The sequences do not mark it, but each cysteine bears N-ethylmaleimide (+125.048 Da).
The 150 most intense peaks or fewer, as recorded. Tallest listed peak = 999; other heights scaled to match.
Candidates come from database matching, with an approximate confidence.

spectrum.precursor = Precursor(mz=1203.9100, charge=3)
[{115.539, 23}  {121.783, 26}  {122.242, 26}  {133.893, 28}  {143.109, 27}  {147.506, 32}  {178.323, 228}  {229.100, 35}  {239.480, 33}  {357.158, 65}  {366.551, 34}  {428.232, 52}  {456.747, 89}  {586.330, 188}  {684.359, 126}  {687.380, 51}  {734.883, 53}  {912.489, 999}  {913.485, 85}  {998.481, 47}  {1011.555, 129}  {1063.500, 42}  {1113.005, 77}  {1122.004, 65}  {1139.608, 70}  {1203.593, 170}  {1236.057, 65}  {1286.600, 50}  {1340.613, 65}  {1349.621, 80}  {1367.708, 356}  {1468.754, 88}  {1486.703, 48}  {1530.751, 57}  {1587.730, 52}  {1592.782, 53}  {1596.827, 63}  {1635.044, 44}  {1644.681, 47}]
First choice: EEYQTALSNHLAETGGPSGAQTPMQVPQTPSLNR (confidence 90%)
PTMs: none
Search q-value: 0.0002
Order not shown by the fragments: E1-Q4, T5-L11, A12-T14, G15-A20, P23-M24, P27-Q28, P30-R34
Peak assignments: 586.33 y5, 687.38 y6, 912.49 y8, 456.75 y8^2+, 1011.56 y9, 1139.61 y10, 1367.71 y12, 684.36 y12^2+, 1468.75 y13, 734.88 y13^2+, 1596.83 y14, 1530.75 y30^2+, 1286.60 b11, 1587.73 b14, 1122.00 b22^2+, 1236.06 b24^2+, 1349.62 b26^2+, 1340.61 b12-17, 1113.01 b22-18^2+, 229.10 internal PM, 357.16 internal PMQ, 913.49 y8 M+1

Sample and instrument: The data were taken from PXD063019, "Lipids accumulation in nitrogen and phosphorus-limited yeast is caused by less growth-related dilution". The study covers Yarrowia lipolytica and Rhodotorula toruloides. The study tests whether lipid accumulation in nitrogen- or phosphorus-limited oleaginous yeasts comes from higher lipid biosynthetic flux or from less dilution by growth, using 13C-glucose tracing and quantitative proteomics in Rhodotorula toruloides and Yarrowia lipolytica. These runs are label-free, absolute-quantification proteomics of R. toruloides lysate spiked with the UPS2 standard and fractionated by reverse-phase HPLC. The sample: strain: IFO0880; material: cells; method: label-free data-dependent acquisition, Orbitrap Fusion Lumos. The protease here was trypsin. Method used for fragmentation: HCD.